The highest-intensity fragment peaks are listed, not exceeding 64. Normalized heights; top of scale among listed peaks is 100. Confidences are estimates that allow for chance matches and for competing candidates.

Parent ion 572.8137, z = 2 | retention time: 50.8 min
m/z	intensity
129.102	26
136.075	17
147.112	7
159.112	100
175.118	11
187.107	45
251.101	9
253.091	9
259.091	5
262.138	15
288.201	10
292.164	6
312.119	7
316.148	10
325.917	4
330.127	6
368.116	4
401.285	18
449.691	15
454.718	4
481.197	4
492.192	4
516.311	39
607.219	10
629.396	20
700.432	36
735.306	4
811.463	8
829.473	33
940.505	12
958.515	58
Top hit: SVEEALDILR
Confidence: 99%
Other candidates: none found
PTMs: none
Molecular formula: C49H85N13O18
Theoretical neutral mass: 1143.6136 Da
Mass error: -0.6 ppm
Bond coverage: 8 of 9
From protein: Large ribosomal subunit protein uL22 (rplV, A0QSD6)
Protein positions: 35-44
Neutral mass: 1143.613 Da
Interpreted peaks: 159.112 (a2), 175.118 (y1), 187.107 (b2), 259.091 (internal-EE), 288.201 (y2), 312.119 (internal-EEA-H2O), 316.148 (b3), 330.127 (internal-EEA), 401.285 (y3), 516.311 (y4), 629.396 (y5), 700.432 (y6), 811.463 (y7-H2O), 829.473 (y7), 940.505 (y8-H2O), 958.515 (y8)

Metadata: Sample organism: Mycolicibacterium smegmatis. Conditions of this sample: material: cells; genotype: ApeB-FLAG; treatment: anhydrotetracycline induction; dose: 10 ng/mL anhydrotetracycline; time: exponential phase (6 h); medium: Middlebrook 7H9 with 0.2% glycerol and 0.05% Tween 80; extract: anti-FLAG immunoprecipitation eluate. Enzyme used for proteolysis: trypsin. Which instrument and fragmentation? Orbitrap Fusion Lumos and HCD.